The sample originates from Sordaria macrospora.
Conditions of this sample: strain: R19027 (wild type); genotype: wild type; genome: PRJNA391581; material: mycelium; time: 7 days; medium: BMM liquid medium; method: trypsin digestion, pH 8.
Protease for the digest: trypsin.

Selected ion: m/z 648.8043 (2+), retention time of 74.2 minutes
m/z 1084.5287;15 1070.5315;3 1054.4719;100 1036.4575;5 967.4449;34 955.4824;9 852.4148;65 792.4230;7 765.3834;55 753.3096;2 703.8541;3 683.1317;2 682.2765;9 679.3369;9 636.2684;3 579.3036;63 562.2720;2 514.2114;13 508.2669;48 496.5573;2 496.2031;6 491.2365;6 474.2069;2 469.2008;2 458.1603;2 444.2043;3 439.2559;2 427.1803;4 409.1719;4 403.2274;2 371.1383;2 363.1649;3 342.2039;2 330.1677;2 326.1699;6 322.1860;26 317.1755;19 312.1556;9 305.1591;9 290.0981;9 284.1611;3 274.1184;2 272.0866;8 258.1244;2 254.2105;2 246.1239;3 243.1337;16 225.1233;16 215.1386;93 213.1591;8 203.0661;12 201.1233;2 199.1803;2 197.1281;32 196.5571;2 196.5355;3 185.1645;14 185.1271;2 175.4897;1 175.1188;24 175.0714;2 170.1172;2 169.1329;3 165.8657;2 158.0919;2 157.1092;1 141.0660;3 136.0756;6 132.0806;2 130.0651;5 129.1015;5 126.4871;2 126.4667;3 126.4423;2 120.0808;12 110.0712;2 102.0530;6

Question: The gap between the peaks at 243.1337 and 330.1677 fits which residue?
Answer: The observed gap, 87.0340, agrees with the residue mass of serine (S), 87.0320.

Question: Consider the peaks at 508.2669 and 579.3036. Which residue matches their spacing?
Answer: Peak-to-peak difference 71.0367; matches alanine (A), residue mass 71.0371.

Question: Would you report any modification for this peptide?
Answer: No, nothing to report.

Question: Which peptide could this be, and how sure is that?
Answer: ELSDSWAWFR
Assignment confidence: 0.99
Other candidates: -

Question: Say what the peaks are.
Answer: 102.0530 [a1] | 120.0808 [immonium F] | 157.1092 [y1-H2O] | 158.0919 [y1-NH3] | 175.0714 [int(SD-CO)] | 175.1188 [y1] | 201.1233 [int(LS)] | 203.0661 [int(SD)] | 215.1386 [a2] | 225.1233 [b2-H2O] | 243.1337 [b2] | 246.1239 [int(SW-CO)] | 258.1244 [int(WA)] | 272.0866 [int(SDS-H2O)] | 274.1184 [int(SW)] | 290.0981 [int(SDS)] | 305.1591 [y2-NH3] | 312.1556 [b3-H2O] | 322.1860 [y2] | 330.1677 [b3] | 427.1803 [b4-H2O] | 444.2043 [int(WAW)] | 491.2365 [y3-NH3] | 508.2669 [y3] | 514.2114 [b5-H2O] | 562.2720 [y4-NH3] | 579.3036 [y4] | 765.3834 [y5] | 852.4148 [y6] | 967.4449 [y7] | 1036.4575 [y8-H2O] | 1054.4719 [y8]

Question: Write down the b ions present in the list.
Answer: b2 and b3.

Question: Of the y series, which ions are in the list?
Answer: y1, y2, y3, y4, y5, y6, y7 and y8.